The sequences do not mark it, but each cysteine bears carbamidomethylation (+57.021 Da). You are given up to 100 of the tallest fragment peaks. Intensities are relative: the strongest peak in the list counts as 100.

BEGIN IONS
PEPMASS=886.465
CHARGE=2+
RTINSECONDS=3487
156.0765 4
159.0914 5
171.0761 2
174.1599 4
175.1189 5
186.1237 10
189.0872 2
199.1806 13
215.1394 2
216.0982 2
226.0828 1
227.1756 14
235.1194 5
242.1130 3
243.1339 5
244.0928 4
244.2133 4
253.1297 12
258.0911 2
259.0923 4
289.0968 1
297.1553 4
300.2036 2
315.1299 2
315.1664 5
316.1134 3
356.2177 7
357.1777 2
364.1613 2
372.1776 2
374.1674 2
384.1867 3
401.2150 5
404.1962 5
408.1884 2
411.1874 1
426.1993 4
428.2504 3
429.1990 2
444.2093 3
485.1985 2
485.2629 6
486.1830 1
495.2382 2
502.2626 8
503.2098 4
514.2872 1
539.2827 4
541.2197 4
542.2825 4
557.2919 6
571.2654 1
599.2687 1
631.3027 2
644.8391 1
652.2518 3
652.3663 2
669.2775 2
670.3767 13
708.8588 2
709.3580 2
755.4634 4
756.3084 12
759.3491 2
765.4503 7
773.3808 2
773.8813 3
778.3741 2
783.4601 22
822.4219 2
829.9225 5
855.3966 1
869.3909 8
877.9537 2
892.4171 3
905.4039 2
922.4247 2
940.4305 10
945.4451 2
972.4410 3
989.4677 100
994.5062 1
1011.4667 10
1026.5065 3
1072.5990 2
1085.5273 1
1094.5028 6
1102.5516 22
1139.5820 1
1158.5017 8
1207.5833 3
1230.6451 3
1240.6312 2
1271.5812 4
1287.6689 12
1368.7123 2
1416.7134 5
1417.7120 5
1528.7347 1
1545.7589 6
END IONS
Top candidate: ILEEGKIPNFETPER - 0.99
Mods: none | Monoisotopic mass: 1770.9152 Da | Bond coverage: 13 of 14 | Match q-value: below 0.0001 | Taxon: Entamoeba histolytica | Neutral mass: 1770.915 Da | Order taken from the database: P13-E14
Peak labels: 175.1189 y1+, 401.2150 y3+, 502.2626 y4+, 631.3027 y5+, 778.3741 y6+, 892.4171 y7+, 989.4677 y8+, 495.2382 y8++, 1102.5516 y9+, 1230.6451 y10+, 1287.6689 y11+, 1416.7134 y12+, 708.8588 y12++, 1545.7589 y13+, 773.3808 y13++, 829.9225 y14++, 227.1756 b2+, 356.2177 b3+, 485.2629 b4+, 542.2825 b5+, 670.3767 b6+, 783.4601 b7+, 384.1867 y3-NH3+, 972.4410 y8-NH3+, 1085.5273 y9-NH3+, 1528.7347 y13-NH3+, 652.3663 b6-H2O+, 765.4503 b7-H2O+, 199.1806 a2+, 514.2872 a5+, 755.4634 a7+, 877.9537 parent-NH3++, 186.1237 internal GK, 215.1394 internal LE-CO, 243.1339 internal LE, 259.0923 internal EE, 297.1553 internal EGK-H2O, 315.1664 internal EGK, 316.1134 internal EEG, 372.1776 internal LEE, 428.2504 internal EGKI, 429.1990 internal LEEG, 444.2093 internal EEGK, 709.3580 y12++ iso1, 773.8813 y13++ iso1, 1417.7120 y12+ iso1

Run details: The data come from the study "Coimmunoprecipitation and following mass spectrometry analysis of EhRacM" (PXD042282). The specimen is from Entamoeba histolytica HM-1:IMSS. Experimental condition: strain: HM-1:IMSS; material: trophozoites; genotype: HA-EhRacM overexpression; treatment: DSP crosslinking; medium: BIS medium; extract: anti-HA co-immunoprecipitation eluate. Digest: trypsin. The mass spectrometer was Orbitrap Fusion Lumos.